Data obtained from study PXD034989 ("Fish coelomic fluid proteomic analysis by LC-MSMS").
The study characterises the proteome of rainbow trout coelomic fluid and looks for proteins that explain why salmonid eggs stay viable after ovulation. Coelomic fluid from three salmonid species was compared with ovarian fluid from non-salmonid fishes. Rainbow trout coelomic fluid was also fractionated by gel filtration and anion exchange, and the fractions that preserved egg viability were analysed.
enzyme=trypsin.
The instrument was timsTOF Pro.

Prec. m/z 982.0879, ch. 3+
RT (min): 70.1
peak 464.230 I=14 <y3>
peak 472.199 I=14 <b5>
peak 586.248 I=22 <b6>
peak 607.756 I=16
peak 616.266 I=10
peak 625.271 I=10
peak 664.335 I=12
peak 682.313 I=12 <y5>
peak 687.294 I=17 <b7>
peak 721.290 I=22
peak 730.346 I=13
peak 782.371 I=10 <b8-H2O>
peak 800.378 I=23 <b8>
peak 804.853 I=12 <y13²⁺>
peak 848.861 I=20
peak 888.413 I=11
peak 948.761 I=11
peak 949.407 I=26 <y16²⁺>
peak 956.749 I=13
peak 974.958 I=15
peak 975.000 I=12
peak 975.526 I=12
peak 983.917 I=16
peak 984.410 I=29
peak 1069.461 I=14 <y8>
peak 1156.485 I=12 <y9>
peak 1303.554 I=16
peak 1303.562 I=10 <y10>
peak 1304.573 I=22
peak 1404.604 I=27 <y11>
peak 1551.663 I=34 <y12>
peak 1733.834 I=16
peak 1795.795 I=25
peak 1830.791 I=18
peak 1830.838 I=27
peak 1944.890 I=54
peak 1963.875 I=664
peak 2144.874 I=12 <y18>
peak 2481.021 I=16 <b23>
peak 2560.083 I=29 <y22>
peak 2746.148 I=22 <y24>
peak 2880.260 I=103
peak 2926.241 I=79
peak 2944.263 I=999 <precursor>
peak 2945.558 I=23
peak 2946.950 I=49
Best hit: TPGESNTLSC[Carbamidomethyl]TTSGFTFSSYHM[Oxidation]AWMK
Assignment confidence: 85%
Elemental formula: C127H186N32O43S3
Calculated mass: 2943.2514 Da
Matched intensity: 50%
Backbone bonds with an ion: 15 of 25
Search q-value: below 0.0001
Precursor neutral mass: 2943.242 Da